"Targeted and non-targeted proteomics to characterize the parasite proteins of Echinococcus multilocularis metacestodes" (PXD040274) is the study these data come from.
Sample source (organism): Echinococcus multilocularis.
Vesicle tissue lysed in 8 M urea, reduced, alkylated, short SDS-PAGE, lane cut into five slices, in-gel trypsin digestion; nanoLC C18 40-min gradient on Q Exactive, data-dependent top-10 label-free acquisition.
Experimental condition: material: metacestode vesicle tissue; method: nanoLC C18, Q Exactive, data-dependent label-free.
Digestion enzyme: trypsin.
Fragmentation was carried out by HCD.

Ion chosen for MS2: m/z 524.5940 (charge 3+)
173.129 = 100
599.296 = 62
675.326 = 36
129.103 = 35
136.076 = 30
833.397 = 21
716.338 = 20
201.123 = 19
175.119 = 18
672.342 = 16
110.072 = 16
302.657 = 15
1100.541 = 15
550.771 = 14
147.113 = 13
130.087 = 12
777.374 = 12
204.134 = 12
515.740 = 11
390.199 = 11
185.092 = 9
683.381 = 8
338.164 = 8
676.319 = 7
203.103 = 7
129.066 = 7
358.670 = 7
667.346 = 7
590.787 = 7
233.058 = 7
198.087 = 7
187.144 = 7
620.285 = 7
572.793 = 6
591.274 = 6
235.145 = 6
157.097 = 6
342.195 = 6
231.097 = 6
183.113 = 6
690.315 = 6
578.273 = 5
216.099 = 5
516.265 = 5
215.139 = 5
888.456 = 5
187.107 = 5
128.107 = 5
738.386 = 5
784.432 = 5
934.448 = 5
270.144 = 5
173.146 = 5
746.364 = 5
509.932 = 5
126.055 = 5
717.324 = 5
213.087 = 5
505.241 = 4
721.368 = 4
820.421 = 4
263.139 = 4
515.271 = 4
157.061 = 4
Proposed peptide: SISSPPDNANAKGEGK
Conf.: probable, 90%
Mods: none
Theoretical neutral mass: 1570.7587 Da
Error: +0.9 ppm
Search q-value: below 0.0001
Protein match: Galectin carbohydrate recognition domain (EmuJ_000226500, A0A087W1R9)
Location: 359-374
Protein's organism: Echinococcus multilocularis
Neutral mass: 1570.760 Da
Labelled peaks: 147.11 is y1 | 204.13 is y2 | 390.20 is y4 | 888.46 is y9 | 1100.54 is y11 | 550.77 is y11^2+ | 599.30 is y12^2+ | 201.12 is b2 | 129.10 is y1-H2O | 130.09 is y1-NH3 | 187.11 is y2-NH3 | 590.79 is y12-NH3^2+ | 183.11 is b2-H2O | 270.14 is b3-H2O | 173.13 is a2